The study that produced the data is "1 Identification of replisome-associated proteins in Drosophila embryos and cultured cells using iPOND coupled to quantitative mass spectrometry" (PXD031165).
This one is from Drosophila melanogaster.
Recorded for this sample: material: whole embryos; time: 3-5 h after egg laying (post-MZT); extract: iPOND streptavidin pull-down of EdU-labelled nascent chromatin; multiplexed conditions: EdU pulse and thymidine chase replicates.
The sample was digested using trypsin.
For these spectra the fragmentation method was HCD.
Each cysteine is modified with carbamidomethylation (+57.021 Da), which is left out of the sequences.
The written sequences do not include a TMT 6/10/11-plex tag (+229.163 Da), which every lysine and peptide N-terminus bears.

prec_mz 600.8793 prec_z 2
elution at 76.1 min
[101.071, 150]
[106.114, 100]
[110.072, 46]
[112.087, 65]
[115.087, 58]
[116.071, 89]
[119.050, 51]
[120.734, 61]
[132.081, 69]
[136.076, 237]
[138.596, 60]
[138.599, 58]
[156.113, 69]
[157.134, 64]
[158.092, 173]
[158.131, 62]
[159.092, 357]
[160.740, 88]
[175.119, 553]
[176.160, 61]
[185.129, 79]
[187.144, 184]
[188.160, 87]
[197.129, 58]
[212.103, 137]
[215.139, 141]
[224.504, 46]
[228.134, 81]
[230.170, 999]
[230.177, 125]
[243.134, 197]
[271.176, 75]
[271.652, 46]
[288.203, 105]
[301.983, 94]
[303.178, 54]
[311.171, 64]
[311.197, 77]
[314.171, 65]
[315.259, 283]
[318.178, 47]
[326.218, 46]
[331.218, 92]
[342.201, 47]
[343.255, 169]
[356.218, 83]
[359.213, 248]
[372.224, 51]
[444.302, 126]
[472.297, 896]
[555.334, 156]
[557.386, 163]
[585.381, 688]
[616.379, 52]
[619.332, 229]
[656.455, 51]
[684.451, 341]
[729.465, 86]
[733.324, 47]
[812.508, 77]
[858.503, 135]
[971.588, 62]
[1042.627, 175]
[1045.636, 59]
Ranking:
#1 IELVQTIR - 0.99
PTMs: only the fixed ones; Theoretical neutral mass: 1199.7441 Da; Mass error: -0.0 ppm; Intensity explained: 62%; Bonds covered: 7 of 7; From protein: N-acetyltransferase eco (eco, Q9VS50); Residues whose order the peaks leave open: none
Assignments:
m/z 101.07: imm(Q)
m/z 112.09: imm(R-NH3)
m/z 158.09: y1-NH3
m/z 175.12: y1
m/z 187.14: internal-TI-CO
m/z 197.13: internal-TI-H2O
m/z 215.14: internal-TI
m/z 228.13: internal-VQ
m/z 230.17: tag ion
m/z 243.13: internal-EL
m/z 271.18: y2-NH3
m/z 288.20: y2
m/z 315.26: a1
m/z 342.20: internal-ELV
m/z 343.26: b1
m/z 372.22: y3-NH3
m/z 444.30: a2
m/z 472.30: b2
m/z 557.39: a3
m/z 585.38: b3
m/z 616.38: y5
m/z 656.46: a4
m/z 684.45: b4
m/z 729.47: y6
m/z 812.51: b5
m/z 858.50: y7